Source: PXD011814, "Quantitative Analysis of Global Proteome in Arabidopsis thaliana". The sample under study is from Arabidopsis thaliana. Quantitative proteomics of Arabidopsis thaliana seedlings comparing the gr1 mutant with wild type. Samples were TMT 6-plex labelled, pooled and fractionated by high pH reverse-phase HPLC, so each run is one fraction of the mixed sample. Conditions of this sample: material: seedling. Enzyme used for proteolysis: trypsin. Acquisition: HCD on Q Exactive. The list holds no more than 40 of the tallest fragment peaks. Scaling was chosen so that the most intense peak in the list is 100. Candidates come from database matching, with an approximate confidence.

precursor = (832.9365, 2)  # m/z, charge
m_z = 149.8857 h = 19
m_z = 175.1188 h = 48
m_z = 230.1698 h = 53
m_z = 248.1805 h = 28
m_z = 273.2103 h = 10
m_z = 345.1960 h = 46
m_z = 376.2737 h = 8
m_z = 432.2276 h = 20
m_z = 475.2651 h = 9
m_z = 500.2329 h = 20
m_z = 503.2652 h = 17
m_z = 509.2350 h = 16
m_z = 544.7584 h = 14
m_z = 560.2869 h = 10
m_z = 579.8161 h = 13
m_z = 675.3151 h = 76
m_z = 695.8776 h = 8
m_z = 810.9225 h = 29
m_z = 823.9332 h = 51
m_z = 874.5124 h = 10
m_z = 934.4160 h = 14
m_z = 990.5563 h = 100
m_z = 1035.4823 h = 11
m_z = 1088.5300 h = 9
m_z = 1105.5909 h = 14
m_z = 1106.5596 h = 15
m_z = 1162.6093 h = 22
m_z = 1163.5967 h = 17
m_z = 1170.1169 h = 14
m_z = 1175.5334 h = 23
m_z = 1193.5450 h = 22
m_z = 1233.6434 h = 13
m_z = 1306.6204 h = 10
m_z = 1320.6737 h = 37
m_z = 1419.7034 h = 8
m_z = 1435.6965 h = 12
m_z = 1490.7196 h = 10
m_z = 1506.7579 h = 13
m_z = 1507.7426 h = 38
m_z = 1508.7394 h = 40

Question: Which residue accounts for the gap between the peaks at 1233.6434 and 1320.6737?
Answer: Measured gap 87.0303 versus residue mass 87.0320: a match to serine (S).

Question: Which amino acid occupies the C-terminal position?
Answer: Arginine, written R.

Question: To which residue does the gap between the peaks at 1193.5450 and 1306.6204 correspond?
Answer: The step is 113.0754; leucine or isoleucine (L/I) has residue mass 113.0841 and matches it.

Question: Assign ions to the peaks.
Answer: y10 = 990.5563 | b5 = 675.3151 | intact tag = 230.1698 | prec-H2O++ = 823.9332 | y1 = 175.1188 | b1 = 345.1960 | y14 = 1320.6737 | b11-H2O = 1175.5334 | y12 = 1162.6093 | b11 = 1193.5450 | b2 = 432.2276 | b3 = 503.2652 | y11 = 1105.5909 | y13 = 1233.6434 | b9 = 1035.4823 | b12 = 1306.6204 | b4 = 560.2869 | a3 = 475.2651 | b13 = 1419.7034

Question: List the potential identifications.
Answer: (tmt)-DSAGDGTTTASILAR
Confidence: 99%

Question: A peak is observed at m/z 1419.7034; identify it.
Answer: The signal at m/z 1419.7034 is annotated b13: the first 13 residues (DSAGDGTTTASIL), charge 1+.

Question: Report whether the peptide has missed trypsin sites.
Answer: No, none.

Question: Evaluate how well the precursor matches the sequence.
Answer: By calculation the m/z is 832.9363, which means an error of +0.3 ppm.

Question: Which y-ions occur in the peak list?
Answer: y1, y10, y11, y12, y13 and y14.